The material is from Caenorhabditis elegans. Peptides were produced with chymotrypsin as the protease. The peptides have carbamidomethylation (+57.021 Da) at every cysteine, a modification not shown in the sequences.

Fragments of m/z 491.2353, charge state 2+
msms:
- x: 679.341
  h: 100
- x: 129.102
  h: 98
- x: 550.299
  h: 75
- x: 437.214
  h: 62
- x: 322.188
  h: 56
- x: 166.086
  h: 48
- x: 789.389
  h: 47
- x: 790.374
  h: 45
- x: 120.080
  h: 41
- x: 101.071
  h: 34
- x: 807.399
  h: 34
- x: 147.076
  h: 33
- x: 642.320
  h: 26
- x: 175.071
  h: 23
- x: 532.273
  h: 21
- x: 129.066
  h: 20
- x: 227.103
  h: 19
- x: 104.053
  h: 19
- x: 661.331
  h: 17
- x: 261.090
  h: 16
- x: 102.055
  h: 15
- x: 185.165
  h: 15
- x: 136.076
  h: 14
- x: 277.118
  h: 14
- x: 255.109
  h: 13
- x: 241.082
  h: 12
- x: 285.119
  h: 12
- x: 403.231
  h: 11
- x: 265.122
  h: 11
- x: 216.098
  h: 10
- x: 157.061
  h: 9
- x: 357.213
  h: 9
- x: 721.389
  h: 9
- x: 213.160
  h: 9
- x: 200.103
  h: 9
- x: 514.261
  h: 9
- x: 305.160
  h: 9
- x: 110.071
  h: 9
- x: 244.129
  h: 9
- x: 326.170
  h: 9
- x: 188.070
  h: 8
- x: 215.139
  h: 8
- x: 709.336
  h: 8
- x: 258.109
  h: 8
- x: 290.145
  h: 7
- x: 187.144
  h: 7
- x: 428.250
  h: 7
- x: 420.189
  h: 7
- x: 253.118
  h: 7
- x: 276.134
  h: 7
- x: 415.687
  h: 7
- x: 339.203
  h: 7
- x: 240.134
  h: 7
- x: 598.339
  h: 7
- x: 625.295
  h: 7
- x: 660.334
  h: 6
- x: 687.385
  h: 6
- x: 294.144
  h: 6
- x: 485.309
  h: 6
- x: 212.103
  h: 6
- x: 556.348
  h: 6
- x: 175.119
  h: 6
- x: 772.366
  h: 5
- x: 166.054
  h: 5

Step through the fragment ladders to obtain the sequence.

For the precursor at m/z 491.2353 in charge state 2+, the neutral mass is 980.456 Da.

y series, read from the C-terminus, starting from water plus a proton (19.018):
y1 166.086: +147.068 = F
y2 322.188: +156.102 = R
y3 437.214: +115.026 = D
y4 550.299: +113.085 = L/I
y5 679.341: +129.042 = E
y6 807.399: +128.058 = Q
From: last y ion; to: whole peptide (MH+); difference: 174.06 = a mass that would fit S + S

Reading, N- to C-terminus: {174.06}QELDRF (unresolved stretches are given as masses). Mass does not tell L from I, so L stands for either.

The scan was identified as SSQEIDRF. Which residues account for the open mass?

174.06 = SS (calculated 174.064)
Its calculated mass is 980.456 Da, and the precursor gives 980.456.

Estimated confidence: secure, 99%
Ions assigned: y5 = 679.341, y4 = 550.299, y3 = 437.214, y2 = 322.188, y1 = 166.086, y6-H2O = 789.389, y6-NH3 = 790.374, Imm-F = 120.080, Imm-Q = 101.071, y6 = 807.399, a2 = 147.076, b2 = 175.071, y5-H2O = 661.331, Imm-E = 102.055, b3-H2O = 285.119, internal SQ = 216.098, b2-H2O = 157.061, internal EIDR = 514.261, y2-NH3 = 305.160, internal QE = 258.109, y3-NH3 = 420.189